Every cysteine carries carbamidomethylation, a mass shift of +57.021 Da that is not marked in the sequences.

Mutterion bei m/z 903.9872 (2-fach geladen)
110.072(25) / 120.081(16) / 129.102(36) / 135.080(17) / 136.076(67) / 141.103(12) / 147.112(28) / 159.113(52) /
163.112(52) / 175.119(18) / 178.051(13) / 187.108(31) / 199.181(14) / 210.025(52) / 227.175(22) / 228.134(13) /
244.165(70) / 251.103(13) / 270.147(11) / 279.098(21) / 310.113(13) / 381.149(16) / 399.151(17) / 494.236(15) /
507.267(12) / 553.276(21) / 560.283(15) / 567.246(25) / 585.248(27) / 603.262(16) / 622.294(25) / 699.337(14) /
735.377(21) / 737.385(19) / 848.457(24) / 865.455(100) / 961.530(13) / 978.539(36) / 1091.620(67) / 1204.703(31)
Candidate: SVEDTAILLGAIAGHDPK, very high
Chemical formula: C79H131N21O27; Error: +4.2 ppm; Matched intensity: 55%; Backbone bonds with an ion: 8 of 17; Neutral mass: 1805.960 Da; Residues whose order the peaks leave open: S1-V2, E3-A6, G10-A13, G14-D16
Marked peaks: 865.455 (y9+), 244.165 (y2+), 1091.620 (y11+), 159.113 (a2+), 129.102 (y1-H2O+), 978.539 (y10+), 187.108 (b2+), 1204.703 (y12+), 147.112 (y1+), 585.248 (b6-H2O+), 110.072 (imm. H), 227.175 (IL internal), 553.276 (y5+), 603.262 (b6+), 381.149 (AGHD internal), 199.181 (IL-CO internal), 310.113 (GHD internal)

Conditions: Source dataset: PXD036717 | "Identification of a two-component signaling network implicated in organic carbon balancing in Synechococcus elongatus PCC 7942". Taxon: Synechococcus elongatus PCC 7942 = FACHB-805. The sample was digested using trypsin. Mass spectrometer: Q Exactive. Fragments with a clear isotope pattern were recalculated as singly charged ions.